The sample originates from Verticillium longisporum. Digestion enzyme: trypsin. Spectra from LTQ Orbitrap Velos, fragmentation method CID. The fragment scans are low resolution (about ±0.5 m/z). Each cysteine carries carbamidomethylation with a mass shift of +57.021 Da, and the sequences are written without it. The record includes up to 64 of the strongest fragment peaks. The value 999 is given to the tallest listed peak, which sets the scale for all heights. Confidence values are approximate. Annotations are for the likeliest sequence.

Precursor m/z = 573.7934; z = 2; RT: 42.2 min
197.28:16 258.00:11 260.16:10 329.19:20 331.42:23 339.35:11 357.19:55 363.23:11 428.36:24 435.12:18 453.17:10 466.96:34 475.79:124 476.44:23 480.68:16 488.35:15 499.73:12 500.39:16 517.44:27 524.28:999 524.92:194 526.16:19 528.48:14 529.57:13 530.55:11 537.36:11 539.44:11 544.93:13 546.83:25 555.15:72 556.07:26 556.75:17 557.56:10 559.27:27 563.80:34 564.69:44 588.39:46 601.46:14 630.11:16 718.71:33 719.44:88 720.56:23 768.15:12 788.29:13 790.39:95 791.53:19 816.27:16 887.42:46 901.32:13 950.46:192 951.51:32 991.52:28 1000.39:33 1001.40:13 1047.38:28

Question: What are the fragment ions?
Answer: {"331.42": "y3", "517.44": "y4", "588.39": "y5", "719.44": "y6", "790.39": "y7", "950.46": "y8", "475.79": "y8++", "1047.38": "y9", "524.28": "y9++", "357.19": "b3", "428.36": "b4", "559.27": "b5", "887.42": "b8", "1000.39": "b9", "329.19": "a3", "720.56": "y6 isotope", "791.53": "y7 isotope", "951.51": "y8 isotope", "1001.40": "b9 isotope"}

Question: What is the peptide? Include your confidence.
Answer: VPCAMAWALK (prob. 99%)